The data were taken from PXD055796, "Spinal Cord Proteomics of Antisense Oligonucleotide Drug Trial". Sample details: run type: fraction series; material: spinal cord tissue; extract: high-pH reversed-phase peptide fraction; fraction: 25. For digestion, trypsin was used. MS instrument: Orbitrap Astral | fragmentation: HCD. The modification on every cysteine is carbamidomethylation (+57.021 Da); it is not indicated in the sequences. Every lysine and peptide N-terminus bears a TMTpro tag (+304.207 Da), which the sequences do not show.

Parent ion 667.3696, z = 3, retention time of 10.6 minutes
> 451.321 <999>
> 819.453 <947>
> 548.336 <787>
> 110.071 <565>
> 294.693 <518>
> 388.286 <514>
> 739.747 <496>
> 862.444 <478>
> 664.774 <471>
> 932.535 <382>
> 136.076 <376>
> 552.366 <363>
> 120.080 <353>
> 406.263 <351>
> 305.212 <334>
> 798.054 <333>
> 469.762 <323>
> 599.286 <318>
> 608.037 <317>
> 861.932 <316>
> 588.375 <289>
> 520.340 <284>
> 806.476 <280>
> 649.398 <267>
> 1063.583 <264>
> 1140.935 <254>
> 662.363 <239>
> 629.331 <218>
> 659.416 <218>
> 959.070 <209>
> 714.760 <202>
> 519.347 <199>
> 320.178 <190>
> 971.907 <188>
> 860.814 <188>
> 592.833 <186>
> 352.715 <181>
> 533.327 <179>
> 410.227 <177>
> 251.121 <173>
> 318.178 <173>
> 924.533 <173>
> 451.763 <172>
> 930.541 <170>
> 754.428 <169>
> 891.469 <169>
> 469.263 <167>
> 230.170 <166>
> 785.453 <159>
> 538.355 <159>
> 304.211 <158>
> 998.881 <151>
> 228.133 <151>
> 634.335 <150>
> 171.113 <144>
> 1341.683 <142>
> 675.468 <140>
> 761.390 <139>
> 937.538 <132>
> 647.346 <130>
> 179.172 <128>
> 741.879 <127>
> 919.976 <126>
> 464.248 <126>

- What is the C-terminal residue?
  K = lysine.

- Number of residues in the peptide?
  Peptide length = 12 residues.

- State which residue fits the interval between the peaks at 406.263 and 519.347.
  They sit 113.084 apart, and that matches leucine or isoleucine (L/I) (residue mass 113.084).

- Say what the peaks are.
  110.071: imm H, 120.080: imm F, 294.693: y2++, 305.212: whole tag, 406.263: b1, 451.321: y1, 469.263: y5++, 519.347: b2, 588.375: y2, 659.416: y3, 806.476: y4, 819.453: b5, 932.535: b6, 937.538: y5, 1063.583: b7, 1341.683: b9

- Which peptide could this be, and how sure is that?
  TLNADLMMFAHK
How sure: 99%

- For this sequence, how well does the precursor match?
  Since the calculated m/z is 667.3699, the error works out to -0.5 ppm.

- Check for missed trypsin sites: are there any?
  None.

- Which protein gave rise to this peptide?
  Laminin subunit alpha-2 (LAMA2, P24043), residues 250 to 261.